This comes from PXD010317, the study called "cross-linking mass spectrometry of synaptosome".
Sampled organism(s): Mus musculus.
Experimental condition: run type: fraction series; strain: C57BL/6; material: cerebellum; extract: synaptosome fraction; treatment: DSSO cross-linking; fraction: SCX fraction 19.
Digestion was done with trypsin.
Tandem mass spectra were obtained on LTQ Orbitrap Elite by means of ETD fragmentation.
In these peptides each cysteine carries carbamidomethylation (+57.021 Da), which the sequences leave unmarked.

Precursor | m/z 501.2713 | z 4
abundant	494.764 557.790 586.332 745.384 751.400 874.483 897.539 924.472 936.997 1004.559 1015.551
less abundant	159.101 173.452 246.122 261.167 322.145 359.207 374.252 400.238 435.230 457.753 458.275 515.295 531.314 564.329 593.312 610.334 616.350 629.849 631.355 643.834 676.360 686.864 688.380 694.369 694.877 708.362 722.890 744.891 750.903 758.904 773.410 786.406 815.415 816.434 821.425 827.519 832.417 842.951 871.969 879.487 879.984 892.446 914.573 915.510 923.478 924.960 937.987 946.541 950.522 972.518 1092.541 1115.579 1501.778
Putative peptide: SRIEQGIVDRSETGVLDK
Chance of being right: 0.99
Mods: none
Precursor mass error: +3.5 ppm
Backbone bonds with an ion: 14 of 17
Taxon: Mus musculus
Order not fixed by the main ion series: S1-R2, I7-D9
Identified fragments: 246.122 [z2], 261.167 [c2], 359.207 [z3], 374.252 [c3], 458.275 [z4], 494.764 [z9(2+)], 515.295 [z5], 531.314 [y5], 586.332 [c10(2+)], 616.350 [z6], 629.849 [c11(2+)], 631.355 [c5], 686.864 [z13(2+)], 688.380 [c6], 694.369 [c12(2+)], 694.877 [c12(2+) isotope], 744.891 [c13(2+)], 745.384 [z7], 750.903 [z14(2+)], 751.400 [z14(2+) isotope], 773.410 [c14(2+)], 815.415 [z15(2+)], 832.417 [z8], 871.969 [z16(2+)], 879.487 [c16(2+)], 879.984 [c16(2+) isotope], 936.997 [c17(2+)], 1015.551 [c9]